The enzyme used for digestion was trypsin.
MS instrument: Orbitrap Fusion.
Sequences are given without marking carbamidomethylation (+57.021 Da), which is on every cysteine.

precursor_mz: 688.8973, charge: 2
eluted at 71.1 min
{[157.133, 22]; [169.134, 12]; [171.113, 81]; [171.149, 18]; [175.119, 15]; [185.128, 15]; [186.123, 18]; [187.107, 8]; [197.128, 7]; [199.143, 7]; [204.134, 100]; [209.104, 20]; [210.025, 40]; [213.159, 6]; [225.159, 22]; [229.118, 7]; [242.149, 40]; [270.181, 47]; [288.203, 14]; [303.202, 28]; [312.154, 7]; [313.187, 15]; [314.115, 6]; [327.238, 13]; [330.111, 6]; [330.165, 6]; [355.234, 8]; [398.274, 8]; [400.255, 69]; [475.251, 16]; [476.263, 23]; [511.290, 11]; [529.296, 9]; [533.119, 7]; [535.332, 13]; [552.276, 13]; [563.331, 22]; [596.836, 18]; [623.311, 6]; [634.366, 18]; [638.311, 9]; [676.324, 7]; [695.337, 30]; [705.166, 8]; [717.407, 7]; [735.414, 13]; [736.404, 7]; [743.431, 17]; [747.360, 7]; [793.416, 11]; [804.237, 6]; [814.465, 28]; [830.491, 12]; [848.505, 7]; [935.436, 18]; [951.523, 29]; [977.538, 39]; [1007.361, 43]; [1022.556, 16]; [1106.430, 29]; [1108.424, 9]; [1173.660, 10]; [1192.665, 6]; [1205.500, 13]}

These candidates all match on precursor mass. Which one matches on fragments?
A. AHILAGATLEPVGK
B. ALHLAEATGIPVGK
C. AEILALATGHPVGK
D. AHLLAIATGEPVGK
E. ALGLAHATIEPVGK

E - ALGLAHATIEPVGK.

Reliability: 0.99
Fragment annotation: y2 at 204.13, internal LG at 171.11, y4 at 400.26, b3 at 242.15, b10 at 977.54, y9 at 951.52, y3 at 303.20, y8 at 814.47, y9(2+) at 476.26, a2 at 157.13, b6 at 563.33, internal AH at 209.10, b7 at 634.37, y2-H2O at 186.12, y12(2+) at 596.84, y7 at 743.43, y10 at 1022.56, b2 at 185.13, a6 at 535.33, a4 at 327.24, b8 at 735.41, internal PV-CO at 169.13, b9-H2O at 830.49, y5-H2O at 511.29, b12 at 1173.66, y5 at 529.30, b4 at 355.23, y2-NH3 at 187.11, internal PV at 197.13, b8-H2O at 717.41, y12 at 1192.67
Another precursor seems to contribute: LDTLSTAASDDIR, charge 2, m/z 689.35; its peaks: y1 at 175.12, b2 at 229.12, y2 at 288.20, b3 at 330.17, y6 at 676.32, y7 at 747.36, y9 at 935.44